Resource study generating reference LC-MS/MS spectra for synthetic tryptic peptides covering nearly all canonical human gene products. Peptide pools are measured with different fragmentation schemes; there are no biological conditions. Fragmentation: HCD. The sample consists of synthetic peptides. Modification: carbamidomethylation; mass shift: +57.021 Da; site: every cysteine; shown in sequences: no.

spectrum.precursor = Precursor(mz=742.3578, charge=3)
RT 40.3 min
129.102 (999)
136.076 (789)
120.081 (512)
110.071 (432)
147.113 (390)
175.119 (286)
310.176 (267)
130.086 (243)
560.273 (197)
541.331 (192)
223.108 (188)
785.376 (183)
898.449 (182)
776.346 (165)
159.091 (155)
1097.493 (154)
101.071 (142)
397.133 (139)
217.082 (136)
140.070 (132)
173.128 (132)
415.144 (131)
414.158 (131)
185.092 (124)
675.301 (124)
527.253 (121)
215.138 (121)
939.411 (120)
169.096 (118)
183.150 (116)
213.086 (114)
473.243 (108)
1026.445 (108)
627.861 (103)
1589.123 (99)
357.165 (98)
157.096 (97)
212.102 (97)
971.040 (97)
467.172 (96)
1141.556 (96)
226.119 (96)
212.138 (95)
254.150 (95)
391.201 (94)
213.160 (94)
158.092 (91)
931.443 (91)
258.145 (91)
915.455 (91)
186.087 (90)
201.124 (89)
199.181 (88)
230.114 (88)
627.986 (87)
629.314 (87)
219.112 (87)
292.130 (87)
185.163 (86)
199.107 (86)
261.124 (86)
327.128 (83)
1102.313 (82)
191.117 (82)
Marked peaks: 101.071 -> a1; 129.102 -> y1-18; 130.086 -> y1-17; 136.076 -> imm. Y; 147.113 -> y1; 212.102 -> b2-18; 213.086 -> b2-17; 230.114 -> b2; 310.176 -> y2; 327.128 -> b3-18; 414.158 -> b4-18; 415.144 -> b4-17; 473.243 -> y3; 527.253 -> b5-18; 560.273 -> y4; 675.301 -> y5; 776.346 -> y6; 785.376 -> b7-17; 898.449 -> b8-17; 939.411 -> y7; 1026.445 -> y8; 1097.493 -> y9
Leading candidate: QTDSLKELVNASYTDSYYK
Confidence in the match: 99%
Modified residues: none | Calculated monoisotopic mass: 2224.0536 Da | Share of listed intensity explained: 48% | Observed mass: 2224.052 Da | Residues whose order the peaks leave open: Q1-T2, D3-N10